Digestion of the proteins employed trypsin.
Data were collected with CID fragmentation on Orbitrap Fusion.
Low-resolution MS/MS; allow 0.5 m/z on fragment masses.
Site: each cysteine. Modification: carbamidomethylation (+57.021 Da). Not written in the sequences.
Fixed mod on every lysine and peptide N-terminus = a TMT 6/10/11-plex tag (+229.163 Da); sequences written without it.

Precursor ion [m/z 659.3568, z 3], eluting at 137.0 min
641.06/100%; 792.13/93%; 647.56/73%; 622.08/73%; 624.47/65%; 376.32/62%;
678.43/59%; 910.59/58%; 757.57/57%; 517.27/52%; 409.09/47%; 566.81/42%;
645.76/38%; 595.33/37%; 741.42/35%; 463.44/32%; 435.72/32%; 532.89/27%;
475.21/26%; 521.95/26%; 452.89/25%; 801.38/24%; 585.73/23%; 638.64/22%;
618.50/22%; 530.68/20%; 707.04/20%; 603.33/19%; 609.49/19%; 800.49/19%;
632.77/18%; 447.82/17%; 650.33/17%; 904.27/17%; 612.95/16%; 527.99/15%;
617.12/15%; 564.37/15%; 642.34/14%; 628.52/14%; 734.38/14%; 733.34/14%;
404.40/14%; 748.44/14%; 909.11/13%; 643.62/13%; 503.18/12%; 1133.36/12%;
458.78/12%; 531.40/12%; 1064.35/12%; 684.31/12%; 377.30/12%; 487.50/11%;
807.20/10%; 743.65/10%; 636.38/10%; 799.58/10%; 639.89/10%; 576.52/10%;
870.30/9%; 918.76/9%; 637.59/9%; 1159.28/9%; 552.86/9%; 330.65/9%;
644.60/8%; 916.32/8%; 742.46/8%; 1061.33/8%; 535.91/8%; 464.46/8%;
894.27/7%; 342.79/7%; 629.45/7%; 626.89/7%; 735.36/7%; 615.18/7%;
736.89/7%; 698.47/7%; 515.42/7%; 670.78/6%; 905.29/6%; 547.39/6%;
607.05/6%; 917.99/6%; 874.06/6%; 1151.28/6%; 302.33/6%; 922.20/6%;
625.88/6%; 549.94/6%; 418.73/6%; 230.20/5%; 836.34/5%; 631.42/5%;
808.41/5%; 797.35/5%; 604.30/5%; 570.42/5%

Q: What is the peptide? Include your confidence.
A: VAEVIYCSFGGTSK
Confidence: confident, 99%
Competing matches: none found

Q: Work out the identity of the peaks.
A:
376.32	y1
377.30	y1+i
463.44	y2
464.46	y2+i
532.89	b7²⁺
547.39	y3-NH3
564.37	y3
576.52	b8²⁺
603.33	y4-H2O
618.50	y9²⁺
628.52	b4
629.45	b4+i
641.06	b9-H2O²⁺
678.43	y5
707.04	b11²⁺
741.42	b5
742.46	b5+i
757.57	b12²⁺
792.13	b13-H2O²⁺